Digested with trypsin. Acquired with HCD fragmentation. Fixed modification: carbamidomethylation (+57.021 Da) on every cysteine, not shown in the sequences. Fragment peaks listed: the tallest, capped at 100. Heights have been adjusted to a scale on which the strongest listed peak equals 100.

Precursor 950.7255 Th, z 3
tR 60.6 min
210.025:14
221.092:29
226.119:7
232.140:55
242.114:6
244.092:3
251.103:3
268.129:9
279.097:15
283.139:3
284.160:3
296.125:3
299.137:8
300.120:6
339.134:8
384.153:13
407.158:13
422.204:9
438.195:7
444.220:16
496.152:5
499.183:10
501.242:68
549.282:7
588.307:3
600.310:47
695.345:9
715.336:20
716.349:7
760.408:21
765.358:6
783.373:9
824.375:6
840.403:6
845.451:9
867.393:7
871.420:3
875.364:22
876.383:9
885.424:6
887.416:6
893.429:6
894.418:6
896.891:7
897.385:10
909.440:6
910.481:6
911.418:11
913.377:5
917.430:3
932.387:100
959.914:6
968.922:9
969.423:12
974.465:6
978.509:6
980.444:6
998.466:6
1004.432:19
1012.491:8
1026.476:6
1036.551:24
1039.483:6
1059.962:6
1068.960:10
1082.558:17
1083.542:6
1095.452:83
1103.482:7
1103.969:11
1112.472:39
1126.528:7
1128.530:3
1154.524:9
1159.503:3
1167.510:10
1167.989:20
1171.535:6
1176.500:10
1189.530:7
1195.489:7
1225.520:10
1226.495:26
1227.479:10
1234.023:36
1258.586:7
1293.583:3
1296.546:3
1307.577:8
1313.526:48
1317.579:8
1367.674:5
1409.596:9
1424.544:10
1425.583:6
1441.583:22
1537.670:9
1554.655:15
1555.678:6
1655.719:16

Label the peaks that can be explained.
221.092: b2 | 232.140: y2 | 244.092: int(N[+0.9840]Q) | 251.103: int(YN[+0.9840]-CO) | 279.097: int(YN[+0.9840]) | 384.153: b3 | 407.158: int(YN[+0.9840]Q) | 444.220: y4 | 496.152: int(YGCD) | 499.183: b4 | 501.242: y5 | 600.310: y6 | 715.336: y7 | 875.364: y8 | 896.891: y16^2 | 932.387: y9 | 968.922: y18^2 | 969.423: y18^2 13C | 1004.432: y19^2 | 1059.962: y20-H2O^2 | 1068.960: y20^2 | 1095.452: y10 | 1103.969: y21-NH3^2 | 1112.472: y21^2 | 1167.510: y22-H2O^2 | 1167.989: y22-NH3^2 | 1176.500: y22^2 | 1226.495: y11 | 1234.023: y23^2 | 1313.526: y12 | 1409.596: b13 | 1424.544: y13-NH3 | 1425.583: precursor^2 | 1441.583: y13 | 1537.670: b14 | 1554.655: y14 | 1655.719: y15

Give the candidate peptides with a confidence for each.
- GYYN[+0.9840]QSEAGSHTLQSMYGCDVGPDGR (confidence 98%)

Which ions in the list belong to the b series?
b2, b3, b4, b13 and b14.

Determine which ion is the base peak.
m/z 932.387 is identified as y9, representing the last 9 residues (GCDVGPDGR), charge 1+.

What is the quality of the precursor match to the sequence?
The m/z calculates to 950.7292, so the error is -3.9 ppm.